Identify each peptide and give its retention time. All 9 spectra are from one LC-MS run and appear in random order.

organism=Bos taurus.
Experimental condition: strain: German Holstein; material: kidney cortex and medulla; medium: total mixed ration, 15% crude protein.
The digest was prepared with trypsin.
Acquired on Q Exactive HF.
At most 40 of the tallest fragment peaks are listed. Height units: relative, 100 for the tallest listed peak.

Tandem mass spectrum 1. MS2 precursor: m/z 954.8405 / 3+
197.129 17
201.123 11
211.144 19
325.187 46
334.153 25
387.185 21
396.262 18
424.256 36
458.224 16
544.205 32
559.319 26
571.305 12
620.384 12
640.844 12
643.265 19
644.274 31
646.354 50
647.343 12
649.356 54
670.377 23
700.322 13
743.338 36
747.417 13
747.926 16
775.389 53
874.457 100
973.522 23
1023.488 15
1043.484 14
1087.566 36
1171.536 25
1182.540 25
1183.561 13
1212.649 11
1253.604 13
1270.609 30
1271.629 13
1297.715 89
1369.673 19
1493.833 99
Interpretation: LSDALAVEDEQVVPVPLNVVESPTSVR
Probability: 99%
Identified fragments:
197.129 17 internal VP
201.123 11 b2
211.144 19 internal PL
325.187 46 internal PLN
334.153 25 ?
387.185 21 b4
396.262 18 ?
424.256 36 internal QVVP
458.224 16 ?
544.205 32 ?
559.319 26 y5
571.305 12 b6
620.384 12 ?
640.844 12 y12-NH3(2+)
643.265 19 ?
644.274 31 ?
646.354 50 y6
647.343 12 ?
649.356 54 y12(2+)
670.377 23 b7
700.322 13 ?
743.338 36 ?
747.417 13 y14(2+)
747.926 16 ?
775.389 53 y7
874.457 100 y8
973.522 23 y9
1023.488 15 ?
1043.484 14 b10
1087.566 36 y10
1171.536 25 b11
1182.540 25 ?
1183.561 13 ?
1212.649 11 ?
1253.604 13 b12-NH3
1270.609 30 b12
1271.629 13 ?
1297.715 89 y12
1369.673 19 b13
1493.833 99 y14
RT (min): 80.5

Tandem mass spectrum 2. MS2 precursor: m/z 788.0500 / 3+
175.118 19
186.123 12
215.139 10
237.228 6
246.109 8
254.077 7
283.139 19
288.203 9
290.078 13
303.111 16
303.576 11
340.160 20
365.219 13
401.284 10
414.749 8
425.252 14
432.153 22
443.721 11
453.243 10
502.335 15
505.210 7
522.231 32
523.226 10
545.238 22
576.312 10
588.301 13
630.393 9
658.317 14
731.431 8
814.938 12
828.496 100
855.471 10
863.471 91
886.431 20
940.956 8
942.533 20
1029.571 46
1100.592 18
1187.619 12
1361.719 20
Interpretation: C[+71.0371]QEILEVDC[+71.0371]SASNPTQTLLR
Probability: 99%
Identified fragments:
175.118 19 y1
186.123 12 ?
215.139 10 internal TL
237.228 6 ?
246.109 8 internal SAS
254.077 7 ?
283.139 19 ?
288.203 9 y2
290.078 13 internal DC[+71.0371]
303.111 16 b2
303.576 11 ?
340.160 20 ?
365.219 13 ?
401.284 10 y3
414.749 8 y7(2+)
425.252 14 ?
432.153 22 b3
443.721 11 ?
453.243 10 ?
502.335 15 y4
505.210 7 ?
522.231 32 ?
523.226 10 ?
545.238 22 b4
576.312 10 ?
588.301 13 ?
630.393 9 y5
658.317 14 b5
731.431 8 y6
814.938 12 ?
828.496 100 y7
855.471 10 ?
863.471 91 ?
886.431 20 b7
940.956 8 ?
942.533 20 y8
1029.571 46 y9
1100.592 18 y10
1187.619 12 y11
1361.719 20 ?
RT (min): 65.9

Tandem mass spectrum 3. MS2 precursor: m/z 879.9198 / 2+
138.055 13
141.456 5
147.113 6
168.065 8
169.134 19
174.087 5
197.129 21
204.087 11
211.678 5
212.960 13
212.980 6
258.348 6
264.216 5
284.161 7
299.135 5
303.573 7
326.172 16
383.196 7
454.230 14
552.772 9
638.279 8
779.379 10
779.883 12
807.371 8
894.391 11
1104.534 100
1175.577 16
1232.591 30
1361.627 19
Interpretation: NSPVEGAPLSGQDMTQK
Probability: 99%
Identified fragments:
138.055 13 ?
141.456 5 ?
147.113 6 y1
168.065 8 ?
169.134 19 internal PV-CO
174.087 5 a2
197.129 21 internal PV
204.087 11 ?
211.678 5 ?
212.960 13 ?
212.980 6 ?
258.348 6 ?
264.216 5 ?
284.161 7 internal SPV
299.135 5 b3
303.573 7 ?
326.172 16 internal PVE
383.196 7 ?
454.230 14 internal PVEGA
552.772 9 y10(2+)
638.279 8 b7-NH3
779.379 10 y15(2+)
779.883 12 y15(2+) M+1
807.371 8 y7
894.391 11 y8
1104.534 100 y10
1175.577 16 y11
1232.591 30 y12
1361.627 19 y13
RT (min): 41.1

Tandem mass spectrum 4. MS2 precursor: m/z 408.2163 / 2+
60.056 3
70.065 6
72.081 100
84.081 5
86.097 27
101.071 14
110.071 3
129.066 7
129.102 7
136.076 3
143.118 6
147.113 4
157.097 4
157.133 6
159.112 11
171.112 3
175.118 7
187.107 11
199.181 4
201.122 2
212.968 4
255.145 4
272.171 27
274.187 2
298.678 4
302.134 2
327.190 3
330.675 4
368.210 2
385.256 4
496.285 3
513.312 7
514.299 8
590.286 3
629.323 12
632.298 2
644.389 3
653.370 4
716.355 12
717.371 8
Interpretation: VSDIEPR
Probability: 98%
Identified fragments:
60.056 3 ?
70.065 6 imm(P)
72.081 100 imm(V)
84.081 5 ?
86.097 27 imm(L/I)
101.071 14 ?
110.071 3 ?
129.066 7 ?
129.102 7 ?
136.076 3 ?
143.118 6 ?
147.113 4 ?
157.097 4 ?
157.133 6 ?
159.112 11 a2
171.112 3 ?
175.118 7 y1
187.107 11 b2
199.181 4 ?
201.122 2 ?
212.968 4 ?
255.145 4 y2-NH3
272.171 27 y2
274.187 2 ?
298.678 4 ?
302.134 2 b3
327.190 3 ?
330.675 4 ?
368.210 2 ?
385.256 4 ?
496.285 3 y4-H2O
513.312 7 ?
514.299 8 y4
590.286 3 ?
629.323 12 y5
632.298 2 ?
644.389 3 ?
653.370 4 ?
716.355 12 y6
717.371 8 ?
RT (min): 18.9

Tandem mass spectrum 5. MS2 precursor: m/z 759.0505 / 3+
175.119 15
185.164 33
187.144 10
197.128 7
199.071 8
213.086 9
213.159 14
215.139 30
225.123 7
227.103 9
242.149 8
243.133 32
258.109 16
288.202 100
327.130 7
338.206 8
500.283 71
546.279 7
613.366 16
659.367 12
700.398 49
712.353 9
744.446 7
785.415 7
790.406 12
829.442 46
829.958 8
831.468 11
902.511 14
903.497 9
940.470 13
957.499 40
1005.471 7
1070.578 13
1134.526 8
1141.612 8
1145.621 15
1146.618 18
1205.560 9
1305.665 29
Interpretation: ELLSEASFQEALQESIPDIR
Probability: 99%
Identified fragments:
175.119 15 y1
185.164 33 ?
187.144 10 ?
197.128 7 ?
199.071 8 ?
213.086 9 internal PD
213.159 14 ?
215.139 30 a2
225.123 7 b2-H2O
227.103 9 ?
242.149 8 internal LQ
243.133 32 b2
258.109 16 internal QE
288.202 100 y2
327.130 7 ?
338.206 8 b3-H2O
500.283 71 y4
546.279 7 ?
613.366 16 y5
659.367 12 ?
700.398 49 y6
712.353 9 b7-H2O
744.446 7 ?
785.415 7 ?
790.406 12 ?
829.442 46 y7
829.958 8 ?
831.468 11 ?
902.511 14 ?
903.497 9 ?
940.470 13 y8-NH3
957.499 40 y8
1005.471 7 b9
1070.578 13 y9
1134.526 8 b10
1141.612 8 y10
1145.621 15 ?
1146.618 18 ?
1205.560 9 b11
1305.665 29 ?
RT (min): 82.2

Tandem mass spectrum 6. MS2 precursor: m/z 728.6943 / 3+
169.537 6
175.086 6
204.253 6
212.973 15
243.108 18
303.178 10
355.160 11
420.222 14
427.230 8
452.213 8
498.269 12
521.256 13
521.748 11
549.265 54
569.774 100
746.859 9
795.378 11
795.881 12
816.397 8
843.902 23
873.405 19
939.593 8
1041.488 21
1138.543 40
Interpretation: NQIAAPPPQEPPAGPSEAEQR
Probability: 99%
Identified fragments:
169.537 6 ?
175.086 6 ?
204.253 6 ?
212.973 15 ?
243.108 18 b2
303.178 10 y2
355.160 11 internal PQE
420.222 14 internal PPPQ
427.230 8 b4
452.213 8 internal PPQE
498.269 12 b5
521.256 13 y10(2+)
521.748 11 ?
549.265 54 internal PPPQE
569.774 100 y11(2+)
746.859 9 y14(2+)
795.378 11 y15(2+)
795.881 12 y15(2+) M+1
816.397 8 y7
843.902 23 y16(2+)
873.405 19 y8
939.593 8 ?
1041.488 21 y10
1138.543 40 y11
RT (min): 37.1

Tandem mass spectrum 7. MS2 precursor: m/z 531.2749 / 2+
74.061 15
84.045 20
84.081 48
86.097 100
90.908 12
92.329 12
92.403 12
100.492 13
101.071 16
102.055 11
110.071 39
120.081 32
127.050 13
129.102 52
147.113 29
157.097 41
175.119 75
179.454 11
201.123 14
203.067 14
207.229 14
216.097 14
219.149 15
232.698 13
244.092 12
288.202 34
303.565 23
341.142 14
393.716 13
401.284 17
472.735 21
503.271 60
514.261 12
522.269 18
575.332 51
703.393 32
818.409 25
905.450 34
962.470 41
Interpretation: VGSDQC[+71.0371]LLR
Probability: 99%
Identified fragments:
74.061 15 ?
84.045 20 imm(Q-NH3)
84.081 48 ?
86.097 100 imm(L/I)
90.908 12 ?
92.329 12 ?
92.403 12 ?
100.492 13 ?
101.071 16 imm(Q)
102.055 11 ?
110.071 39 ?
120.081 32 ?
127.050 13 ?
129.102 52 a2
147.113 29 ?
157.097 41 b2
175.119 75 y1
179.454 11 ?
201.123 14 ?
203.067 14 internal SD
207.229 14 ?
216.097 14 internal DQ-CO
219.149 15 ?
232.698 13 ?
244.092 12 internal DQ
288.202 34 y2
303.565 23 ?
341.142 14 b4-H2O
393.716 13 ?
401.284 17 y3
472.735 21 y8-H2O(2+)
503.271 60 ?
514.261 12 ?
522.269 18 prec-H2O(2+)
575.332 51 y4
703.393 32 y5
818.409 25 ?
905.450 34 y7
962.470 41 y8
RT (min): 32.9

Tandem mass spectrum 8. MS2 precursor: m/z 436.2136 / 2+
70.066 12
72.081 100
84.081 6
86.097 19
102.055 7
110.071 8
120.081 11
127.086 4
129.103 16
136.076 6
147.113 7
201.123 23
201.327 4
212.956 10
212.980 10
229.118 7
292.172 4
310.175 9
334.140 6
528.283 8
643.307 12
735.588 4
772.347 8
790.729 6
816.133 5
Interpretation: VEDAFYK
Probability: 99%
Identified fragments:
70.066 12 ?
72.081 100 imm(V)
84.081 6 imm(K-NH3)
86.097 19 ?
102.055 7 imm(E)
110.071 8 ?
120.081 11 imm(F)
127.086 4 ?
129.103 16 y1-H2O
136.076 6 imm(Y)
147.113 7 y1
201.123 23 a2
201.327 4 ?
212.956 10 ?
212.980 10 ?
229.118 7 b2
292.172 4 ?
310.175 9 y2
334.140 6 internal DAF
528.283 8 y4
643.307 12 y5
735.588 4 ?
772.347 8 y6
790.729 6 ?
816.133 5 ?
RT (min): 29.9

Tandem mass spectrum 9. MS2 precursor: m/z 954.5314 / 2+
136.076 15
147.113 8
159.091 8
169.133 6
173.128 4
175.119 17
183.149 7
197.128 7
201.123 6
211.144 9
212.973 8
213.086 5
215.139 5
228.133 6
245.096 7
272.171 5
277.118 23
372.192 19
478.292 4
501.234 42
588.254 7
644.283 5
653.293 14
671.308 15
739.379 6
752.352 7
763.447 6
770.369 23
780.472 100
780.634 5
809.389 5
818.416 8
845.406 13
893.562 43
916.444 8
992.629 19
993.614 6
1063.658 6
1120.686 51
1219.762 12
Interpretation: [-17.0265]-QLFESTVGAVLPGPLLQR
Probability: 99%
Identified fragments:
136.076 15 ?
147.113 8 ?
159.091 8 ?
169.133 6 ?
173.128 4 internal TV-CO
175.119 17 y1
183.149 7 internal LP-CO
197.128 7 a2
201.123 6 internal TV
211.144 9 internal LP
212.973 8 ?
213.086 5 ?
215.139 5 ?
228.133 6 internal VGA
245.096 7 ?
272.171 5 ?
277.118 23 internal FE
372.192 19 b3
478.292 4 ?
501.234 42 b4
588.254 7 ?
644.283 5 ?
653.293 14 ?
671.308 15 b6-H2O
739.379 6 ?
752.352 7 ?
763.447 6 y7-NH3
770.369 23 b7-H2O
780.472 100 y7
780.634 5 ?
809.389 5 ?
818.416 8 ?
845.406 13 b8
893.562 43 y8
916.444 8 b9
992.629 19 y9
993.614 6 ?
1063.658 6 y10
1120.686 51 y11
1219.762 12 y12
RT (min): 85.1